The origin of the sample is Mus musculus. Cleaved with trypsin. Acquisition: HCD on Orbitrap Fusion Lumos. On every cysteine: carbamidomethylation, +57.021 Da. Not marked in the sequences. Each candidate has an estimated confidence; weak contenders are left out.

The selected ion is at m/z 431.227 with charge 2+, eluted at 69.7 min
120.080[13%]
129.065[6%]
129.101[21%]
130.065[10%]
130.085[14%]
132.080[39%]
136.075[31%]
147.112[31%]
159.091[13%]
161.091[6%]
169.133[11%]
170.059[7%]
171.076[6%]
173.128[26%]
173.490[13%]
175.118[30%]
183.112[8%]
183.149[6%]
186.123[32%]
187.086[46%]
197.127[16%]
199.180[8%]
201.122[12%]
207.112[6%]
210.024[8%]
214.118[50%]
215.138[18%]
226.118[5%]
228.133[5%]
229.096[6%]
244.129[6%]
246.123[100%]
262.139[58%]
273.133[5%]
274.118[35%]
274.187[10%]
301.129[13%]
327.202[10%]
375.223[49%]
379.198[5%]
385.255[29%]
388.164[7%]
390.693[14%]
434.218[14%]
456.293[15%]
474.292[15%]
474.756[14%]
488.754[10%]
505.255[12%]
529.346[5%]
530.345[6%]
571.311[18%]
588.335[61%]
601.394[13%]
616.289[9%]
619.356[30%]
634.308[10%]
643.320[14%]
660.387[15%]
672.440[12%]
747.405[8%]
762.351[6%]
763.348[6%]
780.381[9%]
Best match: SWNVIDK
Confidence in the match: 99%
PTMs: none; Theoretical neutral mass: 860.4392 Da; Matched intensity: 39%; Backbone bonds with an ion: 5 of 6; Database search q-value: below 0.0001; Organism: Mus musculus; Observed mass: 860.439 Da; Stretches of unproven order: S1-W2
Labelled peaks: 129.10 is y1-H2O | 130.09 is y1-NH3 | 147.11 is y1 | 159.09 is imm. W | 244.13 is y2-H2O | 246.12 is a2 | 262.14 is y2 | 274.12 is b2 | 327.20 is internal NVI | 375.22 is y3 | 379.20 is y6-NH3 2+ | 388.16 is b3 | 474.29 is y4 | 571.31 is y5-NH3 | 588.34 is y5